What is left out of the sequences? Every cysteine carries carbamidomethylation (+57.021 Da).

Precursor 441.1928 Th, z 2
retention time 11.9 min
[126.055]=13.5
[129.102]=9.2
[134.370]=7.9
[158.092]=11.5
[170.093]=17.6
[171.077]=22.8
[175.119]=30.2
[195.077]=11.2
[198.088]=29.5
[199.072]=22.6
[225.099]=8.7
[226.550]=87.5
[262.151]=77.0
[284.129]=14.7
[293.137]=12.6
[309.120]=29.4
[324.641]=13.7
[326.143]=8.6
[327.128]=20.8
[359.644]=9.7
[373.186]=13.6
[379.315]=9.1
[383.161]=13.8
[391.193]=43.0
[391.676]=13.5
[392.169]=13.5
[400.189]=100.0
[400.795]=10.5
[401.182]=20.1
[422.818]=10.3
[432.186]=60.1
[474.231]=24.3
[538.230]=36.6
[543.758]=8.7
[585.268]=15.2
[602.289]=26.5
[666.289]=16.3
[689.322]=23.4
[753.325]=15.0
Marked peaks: 175.119 [y1], 262.151 [y2], 391.193 [y3], 538.230 [y4], 666.289 [y5], 753.325 [y6], 158.092 [y1-NH3], 373.186 [y3-H2O], 474.231 [y4-CH4SO], 602.289 [y5-CH4SO], 324.641 [y5-H2O(2+)], 689.322 [y6-CH4SO], 198.088 [b2-H2O], 199.072 [b2-NH3], 326.143 [b3-H2O], 327.128 [b3-NH3], 432.186 [precursor-H2O(2+)]
Rank 1: QSQM[+15.9949]ESR
Confidence: 99%
Other candidates: none
Order not fixed by the main ion series: none

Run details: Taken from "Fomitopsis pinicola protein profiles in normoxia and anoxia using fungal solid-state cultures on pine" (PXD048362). Sample: Fomitopsis pinicola. The digesting enzyme was trypsin. Measurements were performed with Orbitrap Exploris 480 as the instrument.